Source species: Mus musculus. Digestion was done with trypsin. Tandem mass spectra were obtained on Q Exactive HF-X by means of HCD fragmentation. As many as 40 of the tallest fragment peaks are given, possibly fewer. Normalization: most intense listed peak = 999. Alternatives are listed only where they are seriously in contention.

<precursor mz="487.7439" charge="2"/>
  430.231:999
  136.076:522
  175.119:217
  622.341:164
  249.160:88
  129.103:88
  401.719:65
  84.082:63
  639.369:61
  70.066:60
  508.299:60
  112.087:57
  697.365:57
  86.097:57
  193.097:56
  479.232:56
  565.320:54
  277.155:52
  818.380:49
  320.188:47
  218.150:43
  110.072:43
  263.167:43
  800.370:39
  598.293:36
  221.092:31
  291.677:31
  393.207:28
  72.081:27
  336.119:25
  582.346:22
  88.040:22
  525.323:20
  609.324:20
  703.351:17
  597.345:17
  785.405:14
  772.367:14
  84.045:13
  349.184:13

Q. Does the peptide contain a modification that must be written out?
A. No reportable modification.

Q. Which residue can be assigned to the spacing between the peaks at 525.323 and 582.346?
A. The match is glycine (G): gap 57.023, residue mass 57.021.

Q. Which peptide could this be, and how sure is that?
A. DGYGGPPRR - high, 99%

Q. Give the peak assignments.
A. {"imm P": 70.066, "a1": 88.040, "imm R-17": 112.087, "imm Y": 136.076, "y1": 175.119, "internal-GY-28": 193.097, "internal-GY": 221.092, "y4^2+": 263.167, "y5^2+": 291.677, "y6^2+": 320.188, "b3": 336.119, "y7-17^2+": 393.207, "y7^2+": 401.719, "y8^2+": 430.231, "precursor-17^2+": 479.232, "y4-17": 508.299, "y4": 525.323, "y5-17": 565.320, "y5": 582.346, "y6-17": 622.341, "y6": 639.369, "y7-17": 785.405, "b8": 800.370}

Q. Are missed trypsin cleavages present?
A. Missed cleavage count: 1; located after R8.

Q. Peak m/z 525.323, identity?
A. m/z 525.323 is due to y4, that is, the last 4 residues (PPRR), charge 1+.

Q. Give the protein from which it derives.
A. RNA-binding motif protein, X chromosome (Rbmx, Q9WV02), residues 188 to 196.